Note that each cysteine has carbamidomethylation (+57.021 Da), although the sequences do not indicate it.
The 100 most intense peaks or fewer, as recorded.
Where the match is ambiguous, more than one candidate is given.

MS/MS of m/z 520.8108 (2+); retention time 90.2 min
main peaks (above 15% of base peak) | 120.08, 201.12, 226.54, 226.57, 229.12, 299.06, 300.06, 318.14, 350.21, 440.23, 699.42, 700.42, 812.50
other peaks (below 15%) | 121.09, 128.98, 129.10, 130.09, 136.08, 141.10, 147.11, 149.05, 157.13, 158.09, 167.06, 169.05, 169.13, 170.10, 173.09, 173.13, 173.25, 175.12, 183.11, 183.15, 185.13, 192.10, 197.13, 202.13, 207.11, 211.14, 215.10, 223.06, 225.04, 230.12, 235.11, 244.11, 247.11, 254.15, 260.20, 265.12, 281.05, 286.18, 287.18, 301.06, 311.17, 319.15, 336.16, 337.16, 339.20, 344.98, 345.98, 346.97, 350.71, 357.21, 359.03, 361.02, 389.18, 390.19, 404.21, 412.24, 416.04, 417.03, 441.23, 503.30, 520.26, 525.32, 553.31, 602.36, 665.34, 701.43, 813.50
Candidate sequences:
1) DILPVGWIK 0.99
PTMs: none
Calculated monoisotopic mass: 1039.6066 Da
Intensity explained: 47%
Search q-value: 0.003
Observed mass: 1039.607 Da
Order not shown by the fragments: D1-I2, G6-W7
Ions assigned:
147.11 → y1
260.20 → y2
503.30 → y4
602.36 → y5
699.42 → y6
350.21 → y6++
812.50 → y7
229.12 → b2
129.10 → y1-H2O
130.09 → y1-NH3
201.12 → a2
254.15 → PVG internal
440.23 → PVGW internal
553.31 → PVGWI internal
202.13 → a2 isotope
230.12 → b2 isotope
350.71 → y6++ isotope
441.23 → PVGW internal isotope
700.42 → y6 isotope
701.43 → y6 2nd isotope
813.50 → y7 isotope

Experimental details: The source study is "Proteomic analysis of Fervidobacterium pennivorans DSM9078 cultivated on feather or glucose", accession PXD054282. The analysed material came from Fervidobacterium pennivorans DSM 9078. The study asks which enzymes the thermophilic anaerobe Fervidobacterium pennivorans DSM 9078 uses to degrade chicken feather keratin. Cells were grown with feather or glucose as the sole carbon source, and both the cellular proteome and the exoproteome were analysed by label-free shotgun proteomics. Experimental condition: strain: DSM 9078; genome: CP003260. The digestion used trypsin. Instrument used: Orbitrap Exploris 480.